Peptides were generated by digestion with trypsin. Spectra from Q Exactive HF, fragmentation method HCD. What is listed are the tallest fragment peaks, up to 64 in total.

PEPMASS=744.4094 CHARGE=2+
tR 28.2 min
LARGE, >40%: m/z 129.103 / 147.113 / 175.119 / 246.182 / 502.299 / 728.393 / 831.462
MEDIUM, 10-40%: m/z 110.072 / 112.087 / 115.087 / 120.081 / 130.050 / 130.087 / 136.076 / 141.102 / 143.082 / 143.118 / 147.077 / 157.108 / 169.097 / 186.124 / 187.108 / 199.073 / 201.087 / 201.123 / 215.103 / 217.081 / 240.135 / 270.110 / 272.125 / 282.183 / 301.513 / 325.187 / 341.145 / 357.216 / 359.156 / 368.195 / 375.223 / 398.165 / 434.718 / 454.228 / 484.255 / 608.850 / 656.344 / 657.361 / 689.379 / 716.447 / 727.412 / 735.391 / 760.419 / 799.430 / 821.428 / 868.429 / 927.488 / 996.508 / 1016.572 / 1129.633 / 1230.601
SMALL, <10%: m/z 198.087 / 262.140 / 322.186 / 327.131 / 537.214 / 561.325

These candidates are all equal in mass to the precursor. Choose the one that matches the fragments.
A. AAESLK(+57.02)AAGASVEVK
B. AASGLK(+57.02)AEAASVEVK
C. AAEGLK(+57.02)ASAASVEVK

Final answer: A, AAESLK(+57.02)AAGASVEVK. Matches (b and y ions) = 16 for A, 6 for B and 8 for C.

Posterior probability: 0.90
Peak identities: 147.113 is y1+ +K | 246.182 is y2+ +V | 375.223 is y3+ +E | 561.325 is y5+ +SV | 689.379 is y7+ +GA | 760.419 is y8+ +A | 831.462 is y9+ +A | 1016.572 is y10+ +K(+57.02) | 608.850 is y12++ +SL | 143.082 is b2+ +AA | 272.125 is b3+ +E | 359.156 is b4+ +S | 657.361 is b6+ +LK(+57.02) | 728.393 is b7+ +A | 799.430 is b8+ +A | 927.488 is b10+ +GA | 129.103 is y1-H2O+ | 130.087 is y1-NH3+ | 357.216 is y3-H2O+ | 341.145 is b4-H2O+ | 454.228 is b5-H2O+ | 996.508 is b11-H2O+ | 115.087 is a2+ | 169.097 is internal-SV-H2O | 187.108 is internal-SV | 199.073 is internal-ES-H2O | 201.087 is internal-AE | 201.123 is internal-SL | 217.081 is internal-ES